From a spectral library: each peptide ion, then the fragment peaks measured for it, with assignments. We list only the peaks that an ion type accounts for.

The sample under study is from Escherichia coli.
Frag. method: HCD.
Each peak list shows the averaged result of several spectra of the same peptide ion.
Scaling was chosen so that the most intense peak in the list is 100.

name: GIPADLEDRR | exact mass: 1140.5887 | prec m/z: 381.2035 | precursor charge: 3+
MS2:
143.118, 100 [a2]
86.097, 84 [imm. L/I]
486.248, 67 [y8^2]
437.722, 54 [y7^2]
324.501, 36 [y8^3]
344.690, 35 [y5^2]
175.119, 35 [y1]
141.102, 20 [int(PA-28)]
166.114, 20 [y2^2]
402.203, 18 [y6^2]
331.220, 16 [y2]
223.627, 15 [y3^2]
171.113, 14 [b2]
284.124, 14 [int(PAD)]
84.045, 11 [imm. E-18]
169.097, 11 [int(PA)]
112.087, 7 [imm. R-17]
641.276, 7 [int(PADLED)]
477.737, 6 [y8-17^2]
102.055, 6 [imm. E]
158.092, 4 [y1-17]
313.209, 4 [y2-18]
88.040, 4 [imm. D]
429.217, 3 [y3-17]
157.108, 2 [y1-18]
How sure: 99%

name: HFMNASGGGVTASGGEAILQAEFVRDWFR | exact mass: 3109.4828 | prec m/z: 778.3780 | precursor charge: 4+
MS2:
991.007, 100 [y17^2]
859.356, 71 [b9]
947.491, 71 [y16^2]
1077.050, 70 [y19^2]
1026.526, 50 [y18^2]
958.426, 31 [b10]
918.978, 28 [y15^2]
825.946, 25 [y13^2]
508.272, 23 [y3]
733.885, 19 [y11^2]
790.429, 17 [y12^2]
521.235, 17 [b11-18^2]
601.257, 14 [b5]
1068.547, 14 [y19-18^2 iso1]
401.671, 14 [b8^2]
890.468, 13 [y14^2]
285.135, 12 [b2]
364.155, 11 [b7-18^2]
242.152, 11 [int(LQ)]
1041.461, 11 [b11-18]
430.181, 10 [b9^2]
802.327, 10 [b8]
930.429, 9 [a10]
688.287, 9 [b6]
1068.042, 9 [y19-18^2]
677.344, 8 [y10^2]
556.755, 7 [b12-18^2]
982.499, 7 [y17-17^2]
745.313, 6 [b7]
1017.517, 6 [y18-18^2]
1203.606, 6 [y23-17^2]
841.347, 6 [b9-18]
842.337, 6 [b9-17]
1208.588, 6 [y9-17]
257.141, 6 [a2]
670.283, 5 [b6-18]
981.998, 5 [y17-18^2]
335.644, 5 [b6-18^2]
How sure: 99%